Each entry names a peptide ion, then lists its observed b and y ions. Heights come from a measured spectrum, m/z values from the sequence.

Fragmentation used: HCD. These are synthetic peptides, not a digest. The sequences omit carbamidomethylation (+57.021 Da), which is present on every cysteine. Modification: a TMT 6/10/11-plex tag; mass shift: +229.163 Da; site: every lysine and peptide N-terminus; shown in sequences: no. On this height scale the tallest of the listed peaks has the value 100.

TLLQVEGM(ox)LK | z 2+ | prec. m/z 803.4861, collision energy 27
- {331.218, 67} (b1)
- {376.276, 67} (y1)
- {444.302, 100} (b2)
- {557.386, 100} (b3)
- {685.445, 100} (b4)
- {693.417, 67} (y4)
- {784.513, 100} (b5)
- {822.459, 67} (y5)
- {913.556, 67} (b6)
- {921.528, 33} (y6)
- {1049.586, 33} (y7)

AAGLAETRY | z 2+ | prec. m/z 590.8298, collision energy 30
- {182.081, 16} (y1)
- {301.207, 24} (b1)
- {338.182, 3} (y2)
- {372.244, 15} (b2)
- {429.266, 15} (b3)
- {439.230, 100} (y3)
- {500.293, 42} (b8^2+)
- {542.350, 29} (b4)
- {613.387, 41} (b5)
- {639.310, 3} (y5)
- {742.430, 79} (b6)
- {809.415, 10} (y7)
- {843.477, 9} (b7)
- {880.452, 16} (y8)

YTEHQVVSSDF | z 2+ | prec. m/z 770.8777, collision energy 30
- {166.086, 2} (y1)
- {281.113, 4} (y2)
- {368.145, 2} (y3)
- {444.724, 100} (b5^2+)
- {455.177, 3} (y4)
- {494.258, 61} (b6^2+)
- {543.793, 22} (b7^2+)
- {554.246, 2} (y5)
- {587.309, 5} (b8^2+)
- {623.324, 7} (b3)
- {630.825, 1} (b9^2+)
- {688.338, 12} (b10^2+)
- {760.383, 16} (b4)
- {888.441, 10} (b5)
- {987.510, 7} (b6)
- {1086.578, 3} (b7)